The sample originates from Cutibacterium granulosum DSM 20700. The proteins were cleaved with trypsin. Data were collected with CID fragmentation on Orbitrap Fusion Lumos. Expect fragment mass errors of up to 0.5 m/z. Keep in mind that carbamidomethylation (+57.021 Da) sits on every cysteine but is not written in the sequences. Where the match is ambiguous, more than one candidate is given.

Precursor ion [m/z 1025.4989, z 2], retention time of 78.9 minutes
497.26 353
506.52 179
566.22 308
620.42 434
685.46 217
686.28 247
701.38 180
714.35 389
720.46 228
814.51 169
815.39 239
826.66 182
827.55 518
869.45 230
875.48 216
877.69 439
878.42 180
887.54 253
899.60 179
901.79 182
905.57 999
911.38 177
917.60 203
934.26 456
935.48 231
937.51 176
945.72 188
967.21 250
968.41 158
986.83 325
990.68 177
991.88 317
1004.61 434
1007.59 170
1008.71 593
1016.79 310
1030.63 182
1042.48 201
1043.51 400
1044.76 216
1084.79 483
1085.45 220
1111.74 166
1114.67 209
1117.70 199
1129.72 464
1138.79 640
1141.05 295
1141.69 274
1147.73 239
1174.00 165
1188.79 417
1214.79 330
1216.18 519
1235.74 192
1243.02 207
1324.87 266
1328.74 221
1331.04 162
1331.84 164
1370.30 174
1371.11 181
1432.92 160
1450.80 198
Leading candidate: GMFVADTLTADLTFYAN(+0.98)AK (confidence 35%)
Observed mass: 2048.983 Da
Labelled peaks: y6 at 714.35 | y7 at 815.39 | y8-NH3 at 911.38 | b10 at 1007.59 | p-H2O^2 at 1016.79 | y9 at 1043.51 | y10 at 1114.67 | b12 at 1235.74 | y12 at 1328.74